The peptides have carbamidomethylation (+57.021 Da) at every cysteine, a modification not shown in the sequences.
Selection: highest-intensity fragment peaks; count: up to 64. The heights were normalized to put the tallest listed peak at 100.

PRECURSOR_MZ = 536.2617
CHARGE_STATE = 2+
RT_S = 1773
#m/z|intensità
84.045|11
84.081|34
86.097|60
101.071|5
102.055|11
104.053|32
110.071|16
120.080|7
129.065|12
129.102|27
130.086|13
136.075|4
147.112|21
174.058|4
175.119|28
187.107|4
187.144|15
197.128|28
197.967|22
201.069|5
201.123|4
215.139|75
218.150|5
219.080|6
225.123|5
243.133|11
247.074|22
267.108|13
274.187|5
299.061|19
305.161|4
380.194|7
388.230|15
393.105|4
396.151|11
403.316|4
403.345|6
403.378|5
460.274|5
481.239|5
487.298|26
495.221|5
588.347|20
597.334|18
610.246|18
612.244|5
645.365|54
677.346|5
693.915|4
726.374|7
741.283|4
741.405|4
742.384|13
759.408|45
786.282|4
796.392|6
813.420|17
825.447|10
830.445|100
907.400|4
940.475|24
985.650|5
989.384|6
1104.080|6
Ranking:
- MDVEHEIAK, very strong, 99%
Modified residues: none
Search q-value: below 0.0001
Protein's organism: Schistosoma mansoni
Stretches of unproven order: none
Peak annotations: Imm-E-H2O 84.045 | Imm-K-NH3 84.081 | Imm-L/I 86.097 | Imm-E 102.055 | Imm-M 104.053 | Imm-H 110.071 | y_1-H2O 129.102 | y_1-NH3 130.086 | y_1 147.112 | y_2-NH3 201.123 | y_2 218.150 | a_2 219.080 | b_2 247.074 | internal HEI 380.194 | internal EHE 396.151 | y_4 460.274 | internal VEHE 495.221 | y_5 597.334 | b_5 612.244 | y_6 726.374 | b_6 741.283 | y_7 825.447 | b_8-H2O 907.400 | y_8 940.475
Apparently also in the isolation window: EIANGTVNVR/2 at m/z 536.79, with y_1 175.119 | b_2 243.133 | y_2 274.187 | y_3 388.230 | y_4 487.298 | y_5 588.347 | y_6 645.365 | y_7 759.408 | y_8 830.445

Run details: Sample from Schistosoma mansoni. Recorded for this sample: material: esophageal fragment of adult worm; time: adult, 45 days after mouse infection. The digesting enzyme was trypsin. Which instrument? Q Exactive HF.